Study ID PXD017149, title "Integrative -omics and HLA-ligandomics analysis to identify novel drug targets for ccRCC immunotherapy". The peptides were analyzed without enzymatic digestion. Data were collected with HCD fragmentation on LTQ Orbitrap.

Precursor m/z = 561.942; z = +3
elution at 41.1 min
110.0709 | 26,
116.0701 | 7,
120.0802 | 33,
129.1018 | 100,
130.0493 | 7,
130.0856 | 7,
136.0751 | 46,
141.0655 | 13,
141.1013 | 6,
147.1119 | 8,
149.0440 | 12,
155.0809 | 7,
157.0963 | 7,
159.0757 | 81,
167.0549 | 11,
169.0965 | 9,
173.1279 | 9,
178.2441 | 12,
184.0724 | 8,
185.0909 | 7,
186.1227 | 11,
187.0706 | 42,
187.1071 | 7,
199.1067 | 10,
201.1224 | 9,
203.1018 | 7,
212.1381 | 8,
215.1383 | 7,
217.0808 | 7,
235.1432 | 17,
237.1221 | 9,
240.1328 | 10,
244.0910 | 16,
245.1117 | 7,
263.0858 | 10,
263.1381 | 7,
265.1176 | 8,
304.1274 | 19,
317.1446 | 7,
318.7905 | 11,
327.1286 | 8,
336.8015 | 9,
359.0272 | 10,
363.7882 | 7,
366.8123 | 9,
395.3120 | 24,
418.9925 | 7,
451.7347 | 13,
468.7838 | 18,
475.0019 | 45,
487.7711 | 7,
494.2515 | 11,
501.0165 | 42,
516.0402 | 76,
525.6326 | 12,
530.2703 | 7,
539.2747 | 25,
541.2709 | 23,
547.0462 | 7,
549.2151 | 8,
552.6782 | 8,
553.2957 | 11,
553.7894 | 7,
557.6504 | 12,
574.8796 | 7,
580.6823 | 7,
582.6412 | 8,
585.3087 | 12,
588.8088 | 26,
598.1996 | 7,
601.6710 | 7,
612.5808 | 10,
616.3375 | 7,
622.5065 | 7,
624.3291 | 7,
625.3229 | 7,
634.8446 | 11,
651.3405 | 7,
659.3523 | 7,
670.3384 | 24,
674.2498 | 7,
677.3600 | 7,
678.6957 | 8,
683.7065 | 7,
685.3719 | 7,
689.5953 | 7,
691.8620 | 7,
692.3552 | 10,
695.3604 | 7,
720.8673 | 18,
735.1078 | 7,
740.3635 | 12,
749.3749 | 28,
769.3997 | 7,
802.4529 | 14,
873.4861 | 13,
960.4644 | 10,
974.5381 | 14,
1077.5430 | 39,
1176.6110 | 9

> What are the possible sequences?
- DAGTYVCTATNRQGKV	99%

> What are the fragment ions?
imm Y at 136.08, a2 at 159.08, b2 at 187.07, b3 at 244.09, b4-H2O at 327.13, y9(2+) at 487.77, y10-H2O(2+) at 530.27, y10(2+) at 539.27, y11(2+) at 588.81, y12(2+) at 670.34, y13(2+) at 720.87, y14-H2O(2+) at 740.36, y14(2+) at 749.37, y7 at 802.45, y8 at 873.49, y9 at 974.54, y10 at 1077.54, y11 at 1176.61

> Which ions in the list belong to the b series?
b2 and b3.